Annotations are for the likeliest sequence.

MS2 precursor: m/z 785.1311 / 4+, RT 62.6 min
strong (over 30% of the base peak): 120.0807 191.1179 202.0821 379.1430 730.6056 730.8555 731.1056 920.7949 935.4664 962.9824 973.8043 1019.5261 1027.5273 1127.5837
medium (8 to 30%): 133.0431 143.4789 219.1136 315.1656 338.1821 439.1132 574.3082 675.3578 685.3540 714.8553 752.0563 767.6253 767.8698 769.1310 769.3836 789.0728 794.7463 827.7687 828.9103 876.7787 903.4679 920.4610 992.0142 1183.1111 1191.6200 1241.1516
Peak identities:
338.1821	y2
574.3082	y4
675.3578	y5
903.4679	y7
828.9103	y13^2
935.4664	y15^2
992.0142	y16^2
1027.5273	y17^2
685.3540	y17^3
1127.5837	y19^2
752.0563	y19^3
1191.6200	y20^2
794.7463	y20^3
1241.1516	y21^2
827.7687	y21^3
876.7787	y22^3
920.4610	y23^3
973.8043	y24^3
730.6056	y24^4
219.1136	b2
379.1430	b3
1183.1111	y20-NH3^2
191.1179	a2
769.1310	prec-CH4SO^4
315.1656	internal VQS
439.1132	internal C(+57.02)MM(+15.99)
120.0807	F immonium
133.0431	C(cam) immonium
730.8555	y24^4 iso1
731.1056	y24^4 iso2
769.3836	prec-CH4SO^4 iso1
920.7949	y23^3 iso1
Peptide call: AFC(+57.02)MM(+15.99)VQSLAINVHDLM(+15.99)LQDITHVYR (favoured, 65%) or AFC(+57.02)M(+15.99)MVQSLAINVHDLM(+15.99)LQDITHVYR (outside chance, 30%)
Source protein: Condensin complex subunit 1 (dpy-28, Q9U2M1)
Protein positions: 360-385
Organism: Caenorhabditis elegans
Measured neutral mass: 3136.495 Da

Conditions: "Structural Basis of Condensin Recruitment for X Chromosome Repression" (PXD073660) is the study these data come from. Sample source (organism): Caenorhabditis elegans. Recombinant proteins cross-linked with 0.5 mM BS3, cross-linked bands excised from SDS-PAGE, in-gel trypsin digest; Vanquish Neo with 50 cm µPAC Neo column, 60 min gradient; Orbitrap Ascend DDA, stepped HCD. The sample: treatment: BS3 cross-linking; dose: 0.5 mM BS3; extract: in-gel trypsin digest of cross-linked bands. Proteins were proteolysed with trypsin. Acquisition was done on Orbitrap Ascend.